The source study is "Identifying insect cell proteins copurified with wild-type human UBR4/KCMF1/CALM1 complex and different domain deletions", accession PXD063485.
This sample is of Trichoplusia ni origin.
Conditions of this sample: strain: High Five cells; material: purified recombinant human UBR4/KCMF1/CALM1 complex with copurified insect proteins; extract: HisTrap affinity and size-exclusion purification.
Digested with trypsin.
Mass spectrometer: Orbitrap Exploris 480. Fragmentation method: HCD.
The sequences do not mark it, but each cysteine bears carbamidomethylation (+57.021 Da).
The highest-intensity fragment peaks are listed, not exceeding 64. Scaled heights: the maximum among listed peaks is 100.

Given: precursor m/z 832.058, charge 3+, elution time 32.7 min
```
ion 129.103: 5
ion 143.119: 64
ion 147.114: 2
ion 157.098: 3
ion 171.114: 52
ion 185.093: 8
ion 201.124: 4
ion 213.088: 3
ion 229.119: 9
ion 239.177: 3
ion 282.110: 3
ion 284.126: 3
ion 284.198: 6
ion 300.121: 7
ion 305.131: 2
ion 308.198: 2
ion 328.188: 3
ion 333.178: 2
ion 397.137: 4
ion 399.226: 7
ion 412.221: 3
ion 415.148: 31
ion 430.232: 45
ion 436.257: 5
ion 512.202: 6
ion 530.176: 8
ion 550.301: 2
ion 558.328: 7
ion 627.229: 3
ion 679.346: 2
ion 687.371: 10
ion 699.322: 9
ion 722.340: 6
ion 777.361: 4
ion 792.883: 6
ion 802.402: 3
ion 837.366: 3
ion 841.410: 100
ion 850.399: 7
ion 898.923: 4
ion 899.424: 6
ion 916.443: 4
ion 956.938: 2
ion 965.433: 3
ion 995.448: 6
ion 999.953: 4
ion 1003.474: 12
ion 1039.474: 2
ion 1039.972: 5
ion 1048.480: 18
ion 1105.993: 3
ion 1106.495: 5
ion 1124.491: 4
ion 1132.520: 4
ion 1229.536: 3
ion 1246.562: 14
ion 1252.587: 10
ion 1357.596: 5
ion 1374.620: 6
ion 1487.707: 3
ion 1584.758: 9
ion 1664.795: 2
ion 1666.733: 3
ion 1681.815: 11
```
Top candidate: AVIDPSDDPPLQNESNDEKPGEK (99%)
Modified residues: none | Observed mass: 2493.152 Da | Stretches of unproven order: A1-V2, S6-D7, G21-E22
Annotation:
ion	m/z
y1-18	129.10
a2	143.12
y1	147.11
PS-28 internal	157.10
b2	171.11
PS internal	185.09
ID-28 internal	201.12
DP internal	213.09
ID internal	229.12
DPS-18 internal	282.11
PGE internal	284.13
b3	284.20
DPS internal	300.12
PPL internal	308.20
VID internal	328.19
y3	333.18
b4	399.23
y4-18	412.22
DPSD internal	415.15
y4	430.23
PPLQ internal	436.26
PSDDP internal	512.20
PPLQN internal	550.30
y5	558.33
PPLQNE internal	679.35
y6	687.37
y14^2	792.88
y7	802.40
y15^2	841.41
y16^2	898.92
y8-17	899.42
y8	916.44
y18^2	999.95
y9	1003.47
y19-18^2	1039.47
y19-17^2	1039.97
y19^2	1048.48
y20^2	1105.99
y20^2 M+1	1106.50
y10	1132.52
y11-17	1229.54
y11	1246.56
y12-17	1357.60
y12	1374.62
y13	1487.71
y14	1584.76
y15-17	1664.80
y15	1681.82